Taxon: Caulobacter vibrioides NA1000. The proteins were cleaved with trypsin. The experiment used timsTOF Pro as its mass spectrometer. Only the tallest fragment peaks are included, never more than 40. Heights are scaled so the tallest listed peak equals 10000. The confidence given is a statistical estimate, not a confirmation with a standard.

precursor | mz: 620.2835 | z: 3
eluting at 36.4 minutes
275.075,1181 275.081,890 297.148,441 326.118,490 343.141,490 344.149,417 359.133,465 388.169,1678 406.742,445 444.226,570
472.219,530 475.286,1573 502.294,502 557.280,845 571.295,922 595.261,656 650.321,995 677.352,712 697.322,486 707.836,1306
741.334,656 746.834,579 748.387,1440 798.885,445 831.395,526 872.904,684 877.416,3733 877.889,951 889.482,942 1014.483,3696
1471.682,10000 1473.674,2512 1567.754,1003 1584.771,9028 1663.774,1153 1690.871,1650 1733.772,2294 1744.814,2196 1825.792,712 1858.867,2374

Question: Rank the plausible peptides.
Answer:
  NC(cam)LGDWVHEASDGAISK, 0.99

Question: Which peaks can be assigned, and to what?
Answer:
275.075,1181 [n/a] 275.081,890 [b(2)] 297.148,441 [n/a] 326.118,490 [n/a] 343.141,490 [n/a] 344.149,417 [n/a] 359.133,465 [internal-GDW] 388.169,1678 [b(3)] 406.742,445 [n/a] 444.226,570 [n/a]
472.219,530 [internal-LGDW] 475.286,1573 [y(5)] 502.294,502 [n/a] 557.280,845 [y(11)^2] 571.295,922 [n/a] 595.261,656 [n/a] 650.321,995 [y(12)^2] 677.352,712 [y(7)] 697.322,486 [n/a] 707.836,1306 [y(13)^2]
741.334,656 [n/a] 746.834,579 [n/a] 748.387,1440 [y(8)] 798.885,445 [n/a] 831.395,526 [n/a] 872.904,684 [y(16)^2] 877.416,3733 [y(9)] 877.889,951 [n/a] 889.482,942 [n/a] 1014.483,3696 [y(10)]
1471.682,10000 [y(14)] 1473.674,2512 [n/a] 1567.754,1003 [y(15)-NH3] 1584.771,9028 [y(15)] 1663.774,1153 [n/a] 1690.871,1650 [n/a] 1733.772,2294 [n/a] 1744.814,2196 [y(16)] 1825.792,712 [n/a] 1858.867,2374 [n/a]

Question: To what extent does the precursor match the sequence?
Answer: Calculated m/z: 620.2845; error: -1.6 ppm.

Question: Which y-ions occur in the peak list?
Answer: y5, y7, y8, y9, y10, y11, y12, y13, y14, y15 and y16.

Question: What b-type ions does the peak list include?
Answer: b2 and b3.